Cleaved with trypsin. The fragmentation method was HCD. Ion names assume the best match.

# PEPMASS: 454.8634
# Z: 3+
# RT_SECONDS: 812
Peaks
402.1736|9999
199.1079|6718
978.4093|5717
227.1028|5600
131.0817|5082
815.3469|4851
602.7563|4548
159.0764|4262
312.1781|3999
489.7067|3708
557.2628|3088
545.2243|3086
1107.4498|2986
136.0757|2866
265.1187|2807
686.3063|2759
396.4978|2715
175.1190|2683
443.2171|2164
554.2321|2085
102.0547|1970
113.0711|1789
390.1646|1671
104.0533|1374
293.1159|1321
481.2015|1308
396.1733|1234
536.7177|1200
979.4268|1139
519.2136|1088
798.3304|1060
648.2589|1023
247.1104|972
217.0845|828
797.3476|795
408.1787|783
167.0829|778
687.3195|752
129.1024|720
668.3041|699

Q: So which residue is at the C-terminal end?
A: R, arginine.

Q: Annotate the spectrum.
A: 175.1190 [y1 +R]; 312.1781 [y2 +H]; 443.2171 [y3 +M]; 557.2628 [y4 +N]; 686.3063 [y5 +E]; 815.3469 [y6 +E]; 408.1787 [y6^2]; 978.4093 [y7 +Y]; 489.7067 [y7^2]; 1107.4498 [y8 +E]; 554.2321 [y8^2]; 602.7563 [y9^2 +P]; 402.1736 [y9^3]; 159.0764 [b2 +AS]; 668.3041 [y5-H2O]; 797.3476 [y6-H2O]; 798.3304 [y6-NH3]; 481.2015 [y7-NH3^2]; 545.2243 [y8-H2O^2]; 131.0817 [a2]; 199.1079 [internal-PE-CO]; 227.1028 [internal-PE]; 265.1187 [internal-EY-CO]; 293.1159 [internal-EY]; 390.1646 [internal-PEY]; 102.0547 [Imm-E]; 104.0533 [Imm-M]; 136.0757 [Imm-Y]

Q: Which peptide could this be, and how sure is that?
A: ASPEYEENMHR
Match probability: 0.99
Not ruled out: none